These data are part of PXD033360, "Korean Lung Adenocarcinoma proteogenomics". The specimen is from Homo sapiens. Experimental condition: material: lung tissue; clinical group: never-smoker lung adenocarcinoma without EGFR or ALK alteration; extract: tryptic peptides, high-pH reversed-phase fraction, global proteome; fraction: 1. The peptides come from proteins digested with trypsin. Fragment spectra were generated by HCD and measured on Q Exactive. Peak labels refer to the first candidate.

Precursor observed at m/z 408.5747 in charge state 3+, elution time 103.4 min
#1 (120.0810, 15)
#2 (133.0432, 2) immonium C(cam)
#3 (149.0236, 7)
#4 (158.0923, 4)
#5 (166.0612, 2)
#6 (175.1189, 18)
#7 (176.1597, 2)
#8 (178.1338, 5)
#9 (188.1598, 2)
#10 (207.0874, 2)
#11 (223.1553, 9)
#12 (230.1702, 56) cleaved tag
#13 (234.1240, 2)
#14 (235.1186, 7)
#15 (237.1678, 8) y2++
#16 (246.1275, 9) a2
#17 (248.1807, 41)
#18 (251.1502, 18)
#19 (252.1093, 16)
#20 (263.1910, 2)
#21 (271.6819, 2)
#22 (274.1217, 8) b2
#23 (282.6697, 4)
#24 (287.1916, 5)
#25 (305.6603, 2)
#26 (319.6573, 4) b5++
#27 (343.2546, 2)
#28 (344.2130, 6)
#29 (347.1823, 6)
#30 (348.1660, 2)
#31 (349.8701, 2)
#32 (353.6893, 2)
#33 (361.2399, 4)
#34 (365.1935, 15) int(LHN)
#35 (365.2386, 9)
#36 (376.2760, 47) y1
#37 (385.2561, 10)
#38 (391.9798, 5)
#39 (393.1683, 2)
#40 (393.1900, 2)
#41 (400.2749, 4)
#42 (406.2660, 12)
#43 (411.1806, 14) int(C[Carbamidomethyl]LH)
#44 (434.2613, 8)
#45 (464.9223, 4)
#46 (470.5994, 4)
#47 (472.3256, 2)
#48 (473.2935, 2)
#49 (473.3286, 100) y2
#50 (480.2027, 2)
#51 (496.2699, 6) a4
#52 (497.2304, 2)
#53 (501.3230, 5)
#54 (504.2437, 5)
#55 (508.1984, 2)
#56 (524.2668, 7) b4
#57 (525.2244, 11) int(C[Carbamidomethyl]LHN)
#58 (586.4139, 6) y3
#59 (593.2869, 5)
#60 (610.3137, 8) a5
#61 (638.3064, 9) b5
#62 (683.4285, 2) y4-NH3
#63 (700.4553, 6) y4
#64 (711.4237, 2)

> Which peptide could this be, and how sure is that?
#1 LC[Carbamidomethyl]LHNLPK[TMT6plex]	90%

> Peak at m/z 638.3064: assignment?
The signal at m/z 638.3064 is annotated b5: the first 5 residues (LCLHN), charge 1+.